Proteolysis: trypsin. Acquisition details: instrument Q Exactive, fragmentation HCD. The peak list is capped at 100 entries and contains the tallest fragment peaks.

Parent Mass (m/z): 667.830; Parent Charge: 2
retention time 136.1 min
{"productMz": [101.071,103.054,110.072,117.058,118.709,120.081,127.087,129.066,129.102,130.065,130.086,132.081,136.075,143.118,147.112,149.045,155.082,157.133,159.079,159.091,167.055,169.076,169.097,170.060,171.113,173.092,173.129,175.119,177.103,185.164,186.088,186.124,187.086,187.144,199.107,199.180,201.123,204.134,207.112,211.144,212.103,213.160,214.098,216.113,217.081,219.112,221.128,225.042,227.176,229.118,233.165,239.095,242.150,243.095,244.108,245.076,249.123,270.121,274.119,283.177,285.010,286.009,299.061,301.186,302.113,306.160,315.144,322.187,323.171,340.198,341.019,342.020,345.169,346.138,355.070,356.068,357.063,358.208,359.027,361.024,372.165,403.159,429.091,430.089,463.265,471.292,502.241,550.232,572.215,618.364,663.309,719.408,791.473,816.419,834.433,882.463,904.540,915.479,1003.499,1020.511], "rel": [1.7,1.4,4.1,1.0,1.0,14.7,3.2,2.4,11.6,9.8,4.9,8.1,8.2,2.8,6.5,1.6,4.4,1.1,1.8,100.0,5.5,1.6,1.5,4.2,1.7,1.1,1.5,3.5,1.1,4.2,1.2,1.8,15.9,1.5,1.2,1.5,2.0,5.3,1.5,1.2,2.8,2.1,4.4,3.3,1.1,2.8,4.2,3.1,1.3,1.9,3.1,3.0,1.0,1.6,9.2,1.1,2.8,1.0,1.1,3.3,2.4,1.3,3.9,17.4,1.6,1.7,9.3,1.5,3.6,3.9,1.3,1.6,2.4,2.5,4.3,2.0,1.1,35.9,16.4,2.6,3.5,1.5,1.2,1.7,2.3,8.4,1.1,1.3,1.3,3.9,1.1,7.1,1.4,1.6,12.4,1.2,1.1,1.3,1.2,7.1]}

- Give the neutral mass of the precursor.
  A neutral mass of 1333.645 Da follows from (m/z − 1.00728) × 2.

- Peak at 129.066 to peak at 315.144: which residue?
  Measured gap 186.078 versus residue mass 186.079: a match to tryptophan (W).

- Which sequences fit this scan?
  1. AGWWDTFIGPGK, near certain, 99%

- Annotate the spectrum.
  immonium W (159.09) | y4 (358.21) | y3 (301.19) | immonium F (120.08) | y8 (834.43) | y1-H2O (129.10) | b3 (315.14) | int. GW (244.11) | y5 (471.29) | y9 (1020.51) | y7 (719.41) | y1 (147.11) | y2 (204.13) | y1-NH3 (130.09) | int. GP (155.08) | int. TF-CO (221.13) | y4-H2O (340.20) | y6 (618.36) | y3-H2O (283.18) | int. GW-CO (216.11) | int. GP-CO (127.09) | int. IG-CO (143.12) | int. GPG (212.10) | int. TF (249.12) | b2 (129.07) | y2-H2O (186.12) | a2 (101.07) | int. IG (171.11) | int. WD (302.11) | y8-H2O (816.42) | int. WDT (403.16) | int. WDTF (550.23) | int. DT (217.08) | int. WD-CO (274.12)

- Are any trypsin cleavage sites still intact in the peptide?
  No missed sites.

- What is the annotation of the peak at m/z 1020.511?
  m/z 1020.511: y9, the last 9 residues (WDTFIGPGK), charge 1+.

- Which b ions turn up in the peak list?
  b2 and b3.